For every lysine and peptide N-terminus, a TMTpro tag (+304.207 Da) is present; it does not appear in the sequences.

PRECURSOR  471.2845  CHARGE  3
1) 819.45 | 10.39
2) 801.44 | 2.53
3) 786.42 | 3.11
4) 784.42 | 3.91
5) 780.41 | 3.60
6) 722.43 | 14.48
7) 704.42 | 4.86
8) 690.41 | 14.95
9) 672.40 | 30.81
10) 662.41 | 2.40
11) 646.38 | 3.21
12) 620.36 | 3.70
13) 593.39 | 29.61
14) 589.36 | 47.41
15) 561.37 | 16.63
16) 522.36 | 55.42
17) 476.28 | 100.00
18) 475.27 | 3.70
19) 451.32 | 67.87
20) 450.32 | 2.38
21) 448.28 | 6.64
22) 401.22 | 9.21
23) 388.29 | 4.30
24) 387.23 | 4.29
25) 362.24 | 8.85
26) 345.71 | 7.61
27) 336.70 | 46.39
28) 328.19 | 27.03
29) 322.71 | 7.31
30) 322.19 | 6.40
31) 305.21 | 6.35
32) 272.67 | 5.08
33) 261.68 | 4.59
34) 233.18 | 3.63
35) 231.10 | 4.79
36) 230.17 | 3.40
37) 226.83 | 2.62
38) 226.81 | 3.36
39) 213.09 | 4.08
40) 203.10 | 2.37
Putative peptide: GNLTEAAK 99%
Modified residues: only the fixed ones | Molecular formula: C49[13C]14H108N12[15N]4O19 | Monoisotopic mass: 1410.8328 Da | Error: -0.8 ppm | Intensity explained: 74% | Protein match: DNA binding HTH domain-containing protein (Bd1238, Q6MNL0) | Protein positions: 107-114 | Precursor neutral mass: 1410.832 Da | Order not fixed by the main ion series: none
Fragment assignments: y1 (451.32), y2 (522.36), y2²⁺ (261.68), y3 (593.39), y4 (722.43), b1 (362.24), b2 (476.28), b3 (589.36), b4 (690.41), b5 (819.45), y4-H2O (704.42), b4-H2O (672.40), b5-H2O (801.44), a2 (448.28), a3 (561.37), a4 (662.41), int(TE-CO) (203.10), int(TE-H2O) (213.09), int(TE) (231.10), tag ion (305.21)

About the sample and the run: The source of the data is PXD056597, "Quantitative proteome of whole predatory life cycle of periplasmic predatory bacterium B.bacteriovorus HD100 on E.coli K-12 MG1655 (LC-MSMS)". The sample analysed here came from Bdellovibrio bacteriovorus HD100. Protein cleavage by trypsin. Spectra from Orbitrap Fusion Lumos.